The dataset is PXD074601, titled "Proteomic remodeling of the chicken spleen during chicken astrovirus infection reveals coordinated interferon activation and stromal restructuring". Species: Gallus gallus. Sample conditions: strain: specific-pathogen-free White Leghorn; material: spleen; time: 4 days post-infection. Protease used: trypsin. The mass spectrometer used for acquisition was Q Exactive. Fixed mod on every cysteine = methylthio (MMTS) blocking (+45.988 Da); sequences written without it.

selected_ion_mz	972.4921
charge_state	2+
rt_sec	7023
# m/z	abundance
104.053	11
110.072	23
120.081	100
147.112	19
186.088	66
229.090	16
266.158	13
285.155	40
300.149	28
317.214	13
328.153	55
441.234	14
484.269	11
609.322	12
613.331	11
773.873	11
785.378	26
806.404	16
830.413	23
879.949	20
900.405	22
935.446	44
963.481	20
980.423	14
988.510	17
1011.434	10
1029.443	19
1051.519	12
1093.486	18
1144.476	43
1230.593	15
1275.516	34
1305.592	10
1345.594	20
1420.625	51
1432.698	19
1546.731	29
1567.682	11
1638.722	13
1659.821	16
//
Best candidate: GQVLNSDELHELYEGLK, very strong, 99%
PTMs: none; Formula: C85H134N22O30; Calculated monoisotopic mass: 1942.9636 Da; Error: +3.1 ppm; Explained intensity: 34%; Backbone bonds with an ion: 8 of 16; Organism: Gallus gallus; Observed mass: 1942.970 Da; Residues the ladder does not order: G1-Q2, S6-L9, H10-L12, Y13-E14, G15-L16
Marked peaks: 147.112 [y1], 317.214 [y3], 609.322 [y5], 988.510 [y8], 1432.698 [y12], 1546.731 [y13], 773.873 [y13^2], 1659.821 [y14], 830.413 [y14^2], 879.949 [y15^2], 186.088 [b2], 285.155 [b3], 963.481 [parent-H2O^2], 110.072 [imm(H)]